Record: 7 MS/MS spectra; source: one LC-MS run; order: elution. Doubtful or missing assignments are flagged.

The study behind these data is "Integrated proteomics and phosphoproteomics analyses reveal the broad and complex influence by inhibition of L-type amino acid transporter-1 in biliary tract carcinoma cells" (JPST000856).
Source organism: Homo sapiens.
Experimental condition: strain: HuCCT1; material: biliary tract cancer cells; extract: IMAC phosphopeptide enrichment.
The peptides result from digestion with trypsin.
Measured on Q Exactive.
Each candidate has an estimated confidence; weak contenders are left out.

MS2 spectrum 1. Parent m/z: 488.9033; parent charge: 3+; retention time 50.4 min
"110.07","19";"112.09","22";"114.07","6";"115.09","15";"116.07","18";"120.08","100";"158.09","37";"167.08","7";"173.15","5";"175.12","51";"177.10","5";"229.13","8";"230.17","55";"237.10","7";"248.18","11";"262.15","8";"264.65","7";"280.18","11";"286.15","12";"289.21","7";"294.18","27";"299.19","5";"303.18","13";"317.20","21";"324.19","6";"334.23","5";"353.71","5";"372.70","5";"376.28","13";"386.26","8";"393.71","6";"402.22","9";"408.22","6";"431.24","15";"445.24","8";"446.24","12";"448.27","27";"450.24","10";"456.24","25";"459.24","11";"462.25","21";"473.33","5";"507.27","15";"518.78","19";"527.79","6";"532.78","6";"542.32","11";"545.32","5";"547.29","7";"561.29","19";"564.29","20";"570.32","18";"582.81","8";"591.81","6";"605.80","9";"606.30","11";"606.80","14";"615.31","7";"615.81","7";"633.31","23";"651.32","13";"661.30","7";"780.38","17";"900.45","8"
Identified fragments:
120.08 imm(F)
230.17 cleaved tag
175.12 y1
158.09 y1-NH3
294.18 b3^2
456.24 precursor-H3PO4^3
633.31 y7-H3PO4
112.09 imm(R-NH3)
317.20 b1
564.29 y6
561.29 b9-H3PO4^2
570.32 b3-NH3
780.38 y8-H3PO4
507.27 y5
431.24 b2
303.18 y3
286.15 y3-NH3
459.24 b7-H3PO4^2
450.24 y4
402.22 b5-H3PO4^2
229.13 y2-NH3
289.21 a1
532.78 b8-H3PO4^2
Match: [TMT6plex]-SNRFS[Phospho]GGFGAR
Assignment confidence: very high, 99%
Formula: C57[13C]4H95N19[15N]O20P
Order not fixed by the main ion series: F4-S5, G9-A10

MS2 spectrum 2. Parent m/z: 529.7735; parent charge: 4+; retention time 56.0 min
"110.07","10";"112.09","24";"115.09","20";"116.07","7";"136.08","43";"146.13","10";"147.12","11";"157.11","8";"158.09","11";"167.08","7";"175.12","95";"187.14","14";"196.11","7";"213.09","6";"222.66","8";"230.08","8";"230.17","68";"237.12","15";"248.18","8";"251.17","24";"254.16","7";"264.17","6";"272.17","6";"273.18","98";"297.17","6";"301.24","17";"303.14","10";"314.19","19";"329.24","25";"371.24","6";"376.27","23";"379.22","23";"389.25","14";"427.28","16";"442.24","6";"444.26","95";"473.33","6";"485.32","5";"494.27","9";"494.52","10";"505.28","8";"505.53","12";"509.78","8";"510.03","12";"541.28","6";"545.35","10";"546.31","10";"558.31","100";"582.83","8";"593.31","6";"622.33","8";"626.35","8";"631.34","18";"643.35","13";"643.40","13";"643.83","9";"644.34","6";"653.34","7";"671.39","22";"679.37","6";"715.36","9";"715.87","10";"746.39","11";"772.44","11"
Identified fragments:
558.31 b3
273.18 y4^2
175.12 y1
444.26 b2
230.17 cleaved tag
136.08 imm(Y)
329.24 b1
112.09 imm(R-NH3)
379.22 y6^2
671.39 b4
314.19 y2-NH3
631.34 b9-H3PO4^2
301.24 a1
427.28 y3-NH3
643.35 y5-NH3
643.40 a4
505.53 precursor-H3PO4^4 isotope
772.44 b5
158.09 y1-NH3
546.31 b7^2
545.35 y4
222.66 y3^2
505.28 precursor-H3PO4^4
157.11 y1-H2O
230.08 internal DN
213.09 internal PD
264.17 y4-H2O^2
371.24 internal TLR
541.28 b3-NH3
Match: [TMT6plex]-VDNLTYRTS[Phospho]PDTLRR
Assignment confidence: moderate, 80%
Other contenders: [TMT6plex]-VDNLTYRT[Phospho]SPDTLRR, very low, 15%
The site of the modification is ambiguous.

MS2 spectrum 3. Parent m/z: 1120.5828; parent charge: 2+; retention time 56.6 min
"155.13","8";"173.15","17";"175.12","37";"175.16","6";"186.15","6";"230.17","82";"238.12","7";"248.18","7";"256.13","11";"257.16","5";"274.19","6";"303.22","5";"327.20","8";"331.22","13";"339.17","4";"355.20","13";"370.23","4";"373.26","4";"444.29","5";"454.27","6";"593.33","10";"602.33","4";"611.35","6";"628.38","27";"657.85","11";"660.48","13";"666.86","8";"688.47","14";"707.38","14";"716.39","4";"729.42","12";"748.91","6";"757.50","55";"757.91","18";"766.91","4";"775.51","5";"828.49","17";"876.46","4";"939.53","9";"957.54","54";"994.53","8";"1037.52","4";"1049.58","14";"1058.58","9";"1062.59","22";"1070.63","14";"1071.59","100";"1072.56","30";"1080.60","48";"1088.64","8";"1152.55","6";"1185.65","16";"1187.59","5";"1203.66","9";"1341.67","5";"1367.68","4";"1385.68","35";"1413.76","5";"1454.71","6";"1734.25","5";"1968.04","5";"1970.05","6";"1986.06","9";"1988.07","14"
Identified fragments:
1071.59 precursor-H3PO4^2
230.17 cleaved tag
757.50 b3-H3PO4
957.54 y9
175.12 y1
1385.68 y13
1072.56 y10
628.38 y6
757.91 b10-H3PO4^2
828.49 y8
1185.65 b7-H3PO4
1070.63 b6-H3PO4
707.38 b9-H3PO4^2
688.47 b2
355.20 internal PSAV
660.48 a2
331.22 b1
729.42 y7
657.85 b8-H3PO4^2
256.13 internal PSA
939.53 y9-H2O
238.12 internal PSA-H2O
611.35 y6-NH3
1454.71 y14-H3PO4
274.19 y2
454.27 internal PSAVV
1187.59 y11
257.16 y2-NH3
303.22 a1
1413.76 b9-H3PO4
444.29 y4
1367.68 y13-H2O
373.26 y3
Match: [TMT6plex]-TK[TMT6plex]S[Phospho]PTDDEVTPSAVVR
Assignment confidence: high, 85%
Other contenders: [TMT6plex]-TK[TMT6plex]SPT[Phospho]DDEVTPSAVVR, very low, 15%
The site of the modification is ambiguous.
Formula: C87[13C]8H161N22[15N]2O35P
Order not fixed by the main ion series: P4-T5, P11-S12

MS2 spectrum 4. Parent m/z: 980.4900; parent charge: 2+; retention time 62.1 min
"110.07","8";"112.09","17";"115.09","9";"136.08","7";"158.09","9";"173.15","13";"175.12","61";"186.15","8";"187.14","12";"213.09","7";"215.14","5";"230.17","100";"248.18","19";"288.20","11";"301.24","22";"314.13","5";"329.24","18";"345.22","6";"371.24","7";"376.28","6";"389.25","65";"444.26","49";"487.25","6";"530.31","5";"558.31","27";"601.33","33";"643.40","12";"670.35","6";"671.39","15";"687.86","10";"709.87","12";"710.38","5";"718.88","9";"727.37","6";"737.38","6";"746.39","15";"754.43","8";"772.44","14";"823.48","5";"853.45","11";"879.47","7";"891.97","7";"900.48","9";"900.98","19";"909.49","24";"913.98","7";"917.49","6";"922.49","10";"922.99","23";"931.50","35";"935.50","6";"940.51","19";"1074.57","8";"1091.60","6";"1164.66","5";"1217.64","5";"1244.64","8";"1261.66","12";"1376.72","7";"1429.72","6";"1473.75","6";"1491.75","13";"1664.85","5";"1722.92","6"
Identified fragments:
230.17 cleaved tag
389.25 y3
175.12 y1
444.26 b2
931.50 precursor-H3PO4^2
601.33 y5
558.31 b3
301.24 a1
329.24 b1
112.09 imm(R-NH3)
671.39 b4
772.44 b5
709.87 y12-H3PO4^2
1261.66 b9-H3PO4
187.14 internal LT-CO
643.40 a4
288.20 y2
158.09 y1-NH3
1074.57 b7-NH3
754.43 b5-H2O
371.24 y3-H2O
136.08 imm(Y)
213.09 internal PD
935.50 b6
917.49 b6-H2O
670.35 y6-H3PO4
487.25 y4-NH3
1473.75 b11-H3PO4
737.38 b11-H3PO4^2
1091.60 b7
215.14 internal LT
314.13 internal PDT
530.31 a3
Match: [TMT6plex]-VDNLTYRTS[Phospho]PDTLR
Assignment confidence: high, 95%
Other contenders: [TMT6plex]-VDNLTYRT[Phospho]SPDTLR, very low, 5%
The site of the modification is ambiguous.
Formula: C78[13C]4H136N22[15N]O30P
Order not fixed by the main ion series: T8-S9, P10-D11

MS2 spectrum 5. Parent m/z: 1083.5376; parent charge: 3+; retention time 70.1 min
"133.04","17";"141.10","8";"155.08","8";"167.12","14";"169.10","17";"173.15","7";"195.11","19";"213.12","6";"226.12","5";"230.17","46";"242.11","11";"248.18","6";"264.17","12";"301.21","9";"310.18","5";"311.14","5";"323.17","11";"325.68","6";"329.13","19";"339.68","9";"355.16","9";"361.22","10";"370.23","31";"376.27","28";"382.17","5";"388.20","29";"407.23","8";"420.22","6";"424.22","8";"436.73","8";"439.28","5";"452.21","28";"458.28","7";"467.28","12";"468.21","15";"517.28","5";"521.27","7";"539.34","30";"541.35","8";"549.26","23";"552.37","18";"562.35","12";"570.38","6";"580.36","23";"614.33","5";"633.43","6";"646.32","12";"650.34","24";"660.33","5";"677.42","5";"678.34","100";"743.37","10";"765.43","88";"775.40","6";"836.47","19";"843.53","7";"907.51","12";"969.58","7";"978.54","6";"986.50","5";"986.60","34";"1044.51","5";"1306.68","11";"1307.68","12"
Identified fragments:
678.34 b4
765.43 y4
230.17 cleaved tag
370.23 b2-H3PO4
539.34 y2
452.21 internal PPGAE
376.27 y1
650.34 a4
580.36 b4-H3PO4
549.26 internal PPPGAE
195.11 internal PP
836.47 y5
329.13 internal PAC[Carbamidomethyl]
169.10 internal PA
133.04 imm(C(cam))
468.21 b2
167.12 internal PP-CO
467.28 b3-H3PO4
1307.68 y11 isotope
907.51 y6
242.11 internal PGS
323.17 internal PPGA
1306.68 y11
301.21 b1
355.16 internal PGAE
141.10 internal PA-CO
155.08 internal PG
420.22 internal PPPGA
775.40 b5
978.54 y7
677.42 b5-H3PO4
226.12 internal PGA
660.33 b4-H2O
517.28 internal PPPPGA
Match: [TMT6plex]-AS[Phospho]PLPPPPPPPGAEPAC[Carbamidomethyl]PGSSAAAPEYK[TMT6plex]
Assignment confidence: high, 90%
Formula: C138[13C]8H225N32[15N]2O45PS
Order not fixed by the main ion series: P3-L4, P6-C17, P18-S21, P25-E26

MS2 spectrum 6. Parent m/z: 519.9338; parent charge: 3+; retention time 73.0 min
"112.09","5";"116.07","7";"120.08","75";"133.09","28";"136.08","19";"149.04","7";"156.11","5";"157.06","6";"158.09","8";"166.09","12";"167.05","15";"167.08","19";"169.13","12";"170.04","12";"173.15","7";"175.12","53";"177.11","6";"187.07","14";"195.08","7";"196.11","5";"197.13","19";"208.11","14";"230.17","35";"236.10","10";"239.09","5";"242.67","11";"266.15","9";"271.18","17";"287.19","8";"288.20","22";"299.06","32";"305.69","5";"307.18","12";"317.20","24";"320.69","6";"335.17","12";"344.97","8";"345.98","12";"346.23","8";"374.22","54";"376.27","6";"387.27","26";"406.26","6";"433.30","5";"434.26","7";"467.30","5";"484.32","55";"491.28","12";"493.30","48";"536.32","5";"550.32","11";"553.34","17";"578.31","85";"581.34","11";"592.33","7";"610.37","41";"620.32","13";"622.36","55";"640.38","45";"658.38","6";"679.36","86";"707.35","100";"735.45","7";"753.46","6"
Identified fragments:
707.35 b5
679.36 a5
578.31 b4
120.08 imm(F)
484.32 y4
374.22 b2
175.12 y1
493.30 a3
640.38 y6-H3PO4
230.17 cleaved tag
387.27 y3
317.20 b1
288.20 y2
197.13 internal PV
271.18 y2-NH3
553.34 y5-H3PO4
187.07 internal GE
169.13 internal PV-CO
242.67 y4^2
550.32 a4
346.23 a2
158.09 y1-NH3
753.46 y7-H3PO4
320.69 y6-H3PO4^2
112.09 imm(R-NH3)
467.30 y4-NH3
Match: [TMT6plex]-SGFGEISS[Phospho]PVIR
Assignment confidence: high, 95%
Formula: C63[13C]4H110N16[15N]O23P
Order not fixed by the main ion series: F3-G4, I6-S8

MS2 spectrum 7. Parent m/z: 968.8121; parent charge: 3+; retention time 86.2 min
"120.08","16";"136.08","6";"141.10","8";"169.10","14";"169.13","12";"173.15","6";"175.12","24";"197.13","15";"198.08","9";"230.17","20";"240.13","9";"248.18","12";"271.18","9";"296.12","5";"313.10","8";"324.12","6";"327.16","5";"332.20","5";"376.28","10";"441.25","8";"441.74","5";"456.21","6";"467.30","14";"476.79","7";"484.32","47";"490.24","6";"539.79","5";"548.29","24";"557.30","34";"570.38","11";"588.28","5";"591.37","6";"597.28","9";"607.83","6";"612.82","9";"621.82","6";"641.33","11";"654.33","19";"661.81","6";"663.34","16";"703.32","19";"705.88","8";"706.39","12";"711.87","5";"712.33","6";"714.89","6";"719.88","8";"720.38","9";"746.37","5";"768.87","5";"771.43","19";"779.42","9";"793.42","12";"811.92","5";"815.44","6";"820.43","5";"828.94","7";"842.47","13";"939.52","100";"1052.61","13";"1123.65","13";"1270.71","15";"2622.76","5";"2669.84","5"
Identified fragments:
939.52 y9
484.32 y4
175.12 y1
230.17 cleaved tag
771.43 y7
120.08 imm(F)
197.13 internal PV
1270.71 y12
169.10 internal PA
467.30 y4-NH3
1052.61 y10
842.47 y8
1123.65 y11
169.13 internal PV-CO
240.13 internal PAA
271.18 y2-NH3
597.28 b9-H3PO4^2
141.10 internal PA-CO
661.81 b10-H3PO4^2
456.21 internal PAASE
490.24 b7-H3PO4^2
712.33 b11-H3PO4^2
327.16 internal PAAS
768.87 b12-H3PO4^2
332.20 internal LFA
Match: [TMT6plex]-RRGSS[Phospho]GS[Phospho]VDETLFALPAASEPVIR
Assignment confidence: low, 40%
Other contenders: [TMT6plex]-RRGS[Phospho]SGS[Phospho]VDETLFALPAASEPVIR, very low, 30%; [TMT6plex]-RRGS[Phospho]S[Phospho]GSVDETLFALPAASEPVIR, very low, 20%
The site of the modification is ambiguous.